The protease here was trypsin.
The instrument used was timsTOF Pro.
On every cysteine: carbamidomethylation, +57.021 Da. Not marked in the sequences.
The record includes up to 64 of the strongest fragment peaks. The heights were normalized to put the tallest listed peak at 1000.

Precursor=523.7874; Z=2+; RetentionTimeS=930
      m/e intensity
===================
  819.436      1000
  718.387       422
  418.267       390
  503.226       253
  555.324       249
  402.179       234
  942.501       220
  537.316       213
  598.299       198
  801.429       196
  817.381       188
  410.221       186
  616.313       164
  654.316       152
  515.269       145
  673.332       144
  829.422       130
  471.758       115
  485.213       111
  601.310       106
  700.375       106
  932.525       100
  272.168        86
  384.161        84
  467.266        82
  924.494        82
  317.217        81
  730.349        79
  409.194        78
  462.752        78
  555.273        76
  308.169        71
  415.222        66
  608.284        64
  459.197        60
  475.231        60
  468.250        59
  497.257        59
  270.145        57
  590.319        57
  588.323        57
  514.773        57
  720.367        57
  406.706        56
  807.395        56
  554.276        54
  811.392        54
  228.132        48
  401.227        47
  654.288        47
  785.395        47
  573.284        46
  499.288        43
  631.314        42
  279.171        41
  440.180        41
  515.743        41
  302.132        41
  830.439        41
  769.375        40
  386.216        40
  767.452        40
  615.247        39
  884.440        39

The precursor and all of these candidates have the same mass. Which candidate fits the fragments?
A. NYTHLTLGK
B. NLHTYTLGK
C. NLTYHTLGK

NLTYHTLGK, option C. Matched b and y ions: 4 for A, 7 for B and 9 for C.

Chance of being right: 99%
Fragment assignments:
819.436  y7
718.387  y6
418.267  y4
503.226  internal TYHT
555.324  y5
402.179  internal TYH
537.316  y5-18
801.429  y7-18
410.221  y7^2
515.269  precursor-17^2
700.375  y6-18
932.525  y8
317.217  y3
730.349  b6
514.773  precursor-18^2
228.132  b2